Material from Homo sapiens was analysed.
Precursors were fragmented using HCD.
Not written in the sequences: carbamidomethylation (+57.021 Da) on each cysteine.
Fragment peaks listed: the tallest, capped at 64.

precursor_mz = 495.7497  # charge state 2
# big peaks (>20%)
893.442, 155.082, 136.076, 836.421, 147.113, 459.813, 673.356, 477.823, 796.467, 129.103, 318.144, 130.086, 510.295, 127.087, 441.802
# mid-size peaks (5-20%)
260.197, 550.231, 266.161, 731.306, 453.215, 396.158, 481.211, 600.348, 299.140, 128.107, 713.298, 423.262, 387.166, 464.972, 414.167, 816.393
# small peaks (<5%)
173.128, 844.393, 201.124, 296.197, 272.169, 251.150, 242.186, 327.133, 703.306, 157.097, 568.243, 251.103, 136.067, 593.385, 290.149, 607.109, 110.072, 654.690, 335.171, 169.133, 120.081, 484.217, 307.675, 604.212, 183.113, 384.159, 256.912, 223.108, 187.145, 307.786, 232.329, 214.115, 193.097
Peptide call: PGYYSYLK
Probability: 0.99
PTMs: none
Intensity explained: 73%
Protein: Ubiquitin carboxyl-terminal hydrolase 10 (USP10, Q14694)
Location: 157-164
Order taken from the database: none
Assigned peaks:
y7: 893.442
b2: 155.082
immonium Y: 136.076
y6: 836.421
y1: 147.113
y5: 673.356
y1-H2O: 129.103
b3: 318.144
y1-NH3: 130.086
y4: 510.295
a2: 127.087
y2: 260.197
b5-H2O: 550.231
b6: 731.306
a4: 453.215
internal-YYS-H2O: 396.158
b4: 481.211
internal-YY-CO: 299.140
b6-H2O: 713.298
y3: 423.262
internal-YYS: 414.167
a7: 816.393
b7: 844.393
y2-H2O: 242.186
internal-YY: 327.133
a6: 703.306
b5: 568.243
internal-YS: 251.103
a3: 290.149
internal-GYY: 384.159
internal-YS-CO: 223.108